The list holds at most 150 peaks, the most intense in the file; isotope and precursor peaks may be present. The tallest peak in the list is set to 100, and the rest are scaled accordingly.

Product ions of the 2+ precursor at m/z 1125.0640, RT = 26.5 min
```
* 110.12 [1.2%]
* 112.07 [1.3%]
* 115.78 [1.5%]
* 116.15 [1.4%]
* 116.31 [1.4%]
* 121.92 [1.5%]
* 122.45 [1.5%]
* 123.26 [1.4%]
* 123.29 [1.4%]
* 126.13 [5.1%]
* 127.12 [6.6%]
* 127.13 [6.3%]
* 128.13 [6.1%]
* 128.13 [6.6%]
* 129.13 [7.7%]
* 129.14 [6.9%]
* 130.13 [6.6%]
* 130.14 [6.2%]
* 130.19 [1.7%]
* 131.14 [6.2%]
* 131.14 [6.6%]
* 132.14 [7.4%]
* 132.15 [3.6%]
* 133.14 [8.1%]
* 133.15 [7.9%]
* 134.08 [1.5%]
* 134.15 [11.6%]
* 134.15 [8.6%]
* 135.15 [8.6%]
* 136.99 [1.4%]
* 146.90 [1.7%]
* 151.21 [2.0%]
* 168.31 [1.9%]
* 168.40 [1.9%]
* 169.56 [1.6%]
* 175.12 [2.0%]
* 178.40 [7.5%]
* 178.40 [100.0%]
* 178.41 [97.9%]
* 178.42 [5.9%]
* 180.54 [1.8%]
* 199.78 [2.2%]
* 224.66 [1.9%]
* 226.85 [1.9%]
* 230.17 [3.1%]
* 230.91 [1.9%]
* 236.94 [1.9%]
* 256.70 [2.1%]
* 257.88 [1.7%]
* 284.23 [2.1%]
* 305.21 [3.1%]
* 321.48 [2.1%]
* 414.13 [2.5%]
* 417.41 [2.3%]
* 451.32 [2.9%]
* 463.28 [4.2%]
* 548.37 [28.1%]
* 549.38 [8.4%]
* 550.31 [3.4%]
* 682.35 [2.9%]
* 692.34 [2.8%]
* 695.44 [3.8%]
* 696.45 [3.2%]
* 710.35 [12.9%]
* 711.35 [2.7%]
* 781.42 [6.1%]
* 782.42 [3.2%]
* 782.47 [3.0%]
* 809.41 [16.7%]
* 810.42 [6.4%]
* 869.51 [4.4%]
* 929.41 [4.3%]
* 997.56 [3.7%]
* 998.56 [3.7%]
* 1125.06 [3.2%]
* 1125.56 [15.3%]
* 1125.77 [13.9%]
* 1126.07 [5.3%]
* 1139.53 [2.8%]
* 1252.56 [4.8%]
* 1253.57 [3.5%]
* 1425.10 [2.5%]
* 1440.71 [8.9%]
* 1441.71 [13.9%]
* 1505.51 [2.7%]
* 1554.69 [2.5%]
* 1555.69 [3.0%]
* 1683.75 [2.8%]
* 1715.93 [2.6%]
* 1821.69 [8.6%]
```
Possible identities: {"(+304.21)-SASC(+57.02)VPC(+57.02)ADQSSFPK(+304.21)": "near certain, 99%"}
Mods: a TMTpro tag on the N-terminus, carbamidomethylation on C4, carbamidomethylation on C7 and a TMTpro tag on K15 | Elemental formula: C83[13C]14H155N21[15N]4O31S2 | Calculated monoisotopic mass: 2248.1113 Da | Mass error: +0.9 ppm | Bonds covered: 10 of 14 | Species: Bos taurus
Ions assigned: 451.32 [y1 +K(+304.21)]; 548.37 [y2 +P]; 695.44 [y3 +F]; 782.47 [y4 +S]; 869.51 [y5 +S]; 997.56 [y6 +Q]; 1440.71 [y10]; 463.28 [b2 +(+304.21)-SA]; 550.31 [b3 +S]; 710.35 [b4 +C(+57.02)]; 809.41 [b5 +V]; 1252.56 [b9]; 1554.69 [b12 +QSS]; 692.34 [b4-H2O]; 1683.75 [b13-H2O]; 682.35 [a4]; 781.42 [a5]; 1125.06 [parent^2]; 305.21 [whole tag]; 126.13 [reporter ion]; 127.12 [reporter ion]; 127.13 [reporter ion]; 128.13 [reporter ion]; 128.13 [reporter ion]; 129.13 [reporter ion]; 129.14 [reporter ion]; 130.13 [reporter ion]; 130.14 [reporter ion]; 131.14 [reporter ion]; 131.14 [reporter ion]; 132.14 [reporter ion]; 132.15 [reporter ion]; 133.14 [reporter ion]; 133.15 [reporter ion]; 134.15 [reporter ion]; 134.15 [reporter ion]; 135.15 [reporter ion]; 549.38 [y2 iso1]; 696.45 [y3 iso1]; 711.35 [b4 iso1]; 782.42 [a5 iso1]; 810.42 [b5 iso1]; 998.56 [y6 iso1]; 1253.57 [b9 iso1]; 1441.71 [y10 iso1]; 1555.69 [b12 iso1]

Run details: The analysed material came from Homo sapiens. Conditions of this sample: strain: HCT116; material: cell lysate; extract: soluble fraction after 48-58 °C heat gradient; multiplexed treatments: water control, O-acetyl-ADP-ribose, ADP-ribose, nicotinamide, NAD, AMP (1 mM each). Protein digestion was performed with trypsin. Instrument: Orbitrap Fusion Lumos; fragmentation: HCD.